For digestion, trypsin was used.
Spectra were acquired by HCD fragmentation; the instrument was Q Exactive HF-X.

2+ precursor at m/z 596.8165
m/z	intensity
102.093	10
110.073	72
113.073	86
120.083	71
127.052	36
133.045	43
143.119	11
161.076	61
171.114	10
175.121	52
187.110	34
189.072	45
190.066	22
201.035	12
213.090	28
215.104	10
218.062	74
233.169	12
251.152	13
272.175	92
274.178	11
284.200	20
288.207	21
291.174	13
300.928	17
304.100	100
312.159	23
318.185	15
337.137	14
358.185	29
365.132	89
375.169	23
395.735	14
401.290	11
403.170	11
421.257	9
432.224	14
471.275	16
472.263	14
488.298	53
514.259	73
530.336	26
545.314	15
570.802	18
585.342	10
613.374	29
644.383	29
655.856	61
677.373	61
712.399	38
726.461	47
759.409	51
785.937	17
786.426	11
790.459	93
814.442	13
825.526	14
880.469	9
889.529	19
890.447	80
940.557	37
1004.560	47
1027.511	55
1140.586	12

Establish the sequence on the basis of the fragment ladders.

The precursor, m/z 596.8165 with charge state 2+, has neutral mass 1191.618 Da.

y series, read from the C-terminus, starting from water plus a proton (19.018):
y1 175.121: +156.103 = R
y2 288.207: +113.086 = L/I
y3 401.290: +113.083 = L/I
y4 530.336: +129.046 = E
y5 677.373: +147.037 = M(+15.99)
y6 790.459: +113.086 = L/I
y7 889.529: +99.070 = V
y8 1004.560: +115.031 = D
Gap between the last y ion and the whole peptide (MH+): 188.07 = a mass that would fit G + M, or S + T

From the N-terminus, the b series, with one proton (1.007) as its origin:
b2 189.072: +188.065 = a mass that would fit G + M, or S + T
b3 304.100: +115.028 = D
b4 403.170: +99.070 = V

These singly charged ions give only part of the sequence: [gap 188.065]DVLM(ox)ELLR. L is written for L/I.

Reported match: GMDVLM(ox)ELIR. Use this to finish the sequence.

188.065 Da is GM, whose residues add up to 188.062.
The whole peptide comes to 1191.599 Da, against 1191.618 measured.

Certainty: confident
Fragment annotation: y1+ (175.12) | y2+ (288.21) | y3+ (401.29) | y4+ (530.34) | y5+ (677.37) | y6+ (790.46) | y6++ (395.74) | y7+ (889.53) | y8+ (1004.56) | b2+ (189.07) | b3+ (304.10) | b4+ (403.17) | y5-CH4SO+ (613.37) | y6-CH4SO+ (726.46) | y7-CH4SO+ (825.53) | y8-CH4SO+ (940.56) | a2+ (161.08)